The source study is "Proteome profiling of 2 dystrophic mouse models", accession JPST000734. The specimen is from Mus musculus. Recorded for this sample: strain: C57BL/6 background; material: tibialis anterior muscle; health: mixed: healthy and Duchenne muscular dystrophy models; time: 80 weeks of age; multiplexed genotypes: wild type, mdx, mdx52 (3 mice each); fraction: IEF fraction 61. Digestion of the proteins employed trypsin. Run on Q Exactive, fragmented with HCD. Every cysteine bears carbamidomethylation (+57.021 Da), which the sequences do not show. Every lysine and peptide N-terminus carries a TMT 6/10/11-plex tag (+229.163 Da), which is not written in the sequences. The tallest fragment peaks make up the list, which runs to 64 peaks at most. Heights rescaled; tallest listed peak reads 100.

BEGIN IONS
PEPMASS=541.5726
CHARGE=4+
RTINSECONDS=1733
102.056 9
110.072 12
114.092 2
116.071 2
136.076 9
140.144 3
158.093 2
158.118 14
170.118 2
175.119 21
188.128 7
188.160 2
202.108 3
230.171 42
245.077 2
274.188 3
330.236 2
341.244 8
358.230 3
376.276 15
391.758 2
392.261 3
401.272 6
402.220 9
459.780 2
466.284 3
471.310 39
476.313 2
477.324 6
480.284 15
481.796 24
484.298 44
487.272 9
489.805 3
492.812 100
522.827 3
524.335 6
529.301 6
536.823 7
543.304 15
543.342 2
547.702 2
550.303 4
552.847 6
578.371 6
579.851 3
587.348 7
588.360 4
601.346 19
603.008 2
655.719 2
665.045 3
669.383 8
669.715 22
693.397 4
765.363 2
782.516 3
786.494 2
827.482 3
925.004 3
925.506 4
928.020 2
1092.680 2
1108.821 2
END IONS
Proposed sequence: GDEAKLEIRDTTK, probability 99%
Modifications: only the fixed ones
Formula: C85[13C]12H166N21[15N]3O30
Monoisotopic mass: 2162.2515 Da
Error: +4.5 ppm
Matched intensity: 28%
Order taken from the database: G1-D2, E3-K5, I8-R9
Interpreted peaks: 102.056 = E immonium, 230.171 = tag ion, 376.276 = y1, 402.220 = b2, 477.324 = y2, 480.284 = b5^2, 481.796 = y6^2, 529.301 = b10^3, 536.823 = b6^2, 578.371 = y3, 601.346 = b7^2, 693.397 = y4